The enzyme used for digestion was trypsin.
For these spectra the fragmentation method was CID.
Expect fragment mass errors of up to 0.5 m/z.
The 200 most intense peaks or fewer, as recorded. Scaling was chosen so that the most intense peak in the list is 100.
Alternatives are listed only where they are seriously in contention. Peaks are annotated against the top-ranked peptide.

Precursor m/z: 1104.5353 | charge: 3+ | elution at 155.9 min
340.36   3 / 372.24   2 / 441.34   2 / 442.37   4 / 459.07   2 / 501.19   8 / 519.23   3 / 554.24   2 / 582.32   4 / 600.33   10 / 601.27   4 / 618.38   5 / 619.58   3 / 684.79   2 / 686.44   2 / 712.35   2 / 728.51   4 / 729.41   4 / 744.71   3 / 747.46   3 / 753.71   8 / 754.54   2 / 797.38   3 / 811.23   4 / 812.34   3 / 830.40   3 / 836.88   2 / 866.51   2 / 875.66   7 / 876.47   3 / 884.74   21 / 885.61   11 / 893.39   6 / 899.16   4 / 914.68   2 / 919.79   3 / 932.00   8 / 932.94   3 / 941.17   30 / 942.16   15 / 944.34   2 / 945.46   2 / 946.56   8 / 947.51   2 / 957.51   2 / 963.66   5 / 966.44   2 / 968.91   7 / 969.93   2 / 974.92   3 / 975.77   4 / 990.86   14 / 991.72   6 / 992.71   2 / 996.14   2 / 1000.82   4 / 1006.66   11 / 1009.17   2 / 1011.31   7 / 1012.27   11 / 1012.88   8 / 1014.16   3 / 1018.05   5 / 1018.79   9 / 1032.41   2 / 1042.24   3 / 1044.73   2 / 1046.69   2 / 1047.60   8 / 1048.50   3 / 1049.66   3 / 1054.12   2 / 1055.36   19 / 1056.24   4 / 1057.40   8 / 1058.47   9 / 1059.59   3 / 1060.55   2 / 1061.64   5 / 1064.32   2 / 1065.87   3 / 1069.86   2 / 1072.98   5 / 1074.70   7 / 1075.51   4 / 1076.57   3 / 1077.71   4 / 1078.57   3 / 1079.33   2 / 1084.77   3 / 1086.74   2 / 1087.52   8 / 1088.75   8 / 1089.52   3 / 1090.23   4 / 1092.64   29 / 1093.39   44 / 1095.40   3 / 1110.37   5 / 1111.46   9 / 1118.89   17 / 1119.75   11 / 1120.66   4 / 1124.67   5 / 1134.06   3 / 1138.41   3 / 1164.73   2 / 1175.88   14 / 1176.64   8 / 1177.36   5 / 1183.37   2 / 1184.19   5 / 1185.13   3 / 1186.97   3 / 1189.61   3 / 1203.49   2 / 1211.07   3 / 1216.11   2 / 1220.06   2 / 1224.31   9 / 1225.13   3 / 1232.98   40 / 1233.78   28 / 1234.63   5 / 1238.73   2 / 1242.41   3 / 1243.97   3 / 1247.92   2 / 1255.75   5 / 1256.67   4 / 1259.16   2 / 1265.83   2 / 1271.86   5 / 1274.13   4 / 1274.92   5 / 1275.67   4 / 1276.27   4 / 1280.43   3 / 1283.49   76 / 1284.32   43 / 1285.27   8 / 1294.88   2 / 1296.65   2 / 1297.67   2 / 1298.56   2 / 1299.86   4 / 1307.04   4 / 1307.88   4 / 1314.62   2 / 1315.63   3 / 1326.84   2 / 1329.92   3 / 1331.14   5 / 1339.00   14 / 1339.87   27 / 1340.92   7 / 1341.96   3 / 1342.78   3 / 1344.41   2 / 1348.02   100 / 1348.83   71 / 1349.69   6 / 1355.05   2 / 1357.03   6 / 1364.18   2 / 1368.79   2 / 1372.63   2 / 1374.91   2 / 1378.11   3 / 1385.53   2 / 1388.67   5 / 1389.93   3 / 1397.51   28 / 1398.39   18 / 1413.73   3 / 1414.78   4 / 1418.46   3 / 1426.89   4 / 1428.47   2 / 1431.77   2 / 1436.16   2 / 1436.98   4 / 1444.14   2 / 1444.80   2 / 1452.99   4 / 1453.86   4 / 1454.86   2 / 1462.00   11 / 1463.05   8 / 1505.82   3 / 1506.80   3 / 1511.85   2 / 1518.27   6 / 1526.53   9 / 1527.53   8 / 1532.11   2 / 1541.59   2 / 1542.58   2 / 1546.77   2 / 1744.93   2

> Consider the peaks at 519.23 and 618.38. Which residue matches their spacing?
Observed difference: 99.15. Matching residue: valine (V). Residue mass: 99.07.

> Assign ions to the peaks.
442.37,y4+
600.33,y6+ +GT
728.51,y7+ +Q
946.56,y9+ +AF
1047.60,y10+ +T
1255.75,y12+ +HA
1505.82,y14+ +HL
753.71,y14++
884.74,y16++ +FD
941.17,y17++ +I
990.86,y18++ +V
1055.36,y19++ +E
1175.88,y21++ +LQ
1232.98,y22++ +N
1283.49,y23++ +T
1348.02,y24++ +E
1397.51,y25++ +V
1462.00,y26++ +E
1526.53,y27++ +E
519.23,b4+
618.38,b5+ +V
1057.40,b9-H2O+
1058.47,b9-NH3+
1088.75,b18-H2O++
1118.89,y20++ or y11+
601.27,y6+ isotope
947.51,y9+ isotope
1048.50,y10+ isotope
1059.59,b9-NH3+ isotope
1256.67,y12+ isotope
1506.80,y14+ isotope

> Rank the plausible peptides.
EMEEVETNLQEVIFDHLHATAFQGTPLGR
Probability: 99%
Other candidates: none

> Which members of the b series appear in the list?
b4 and b5.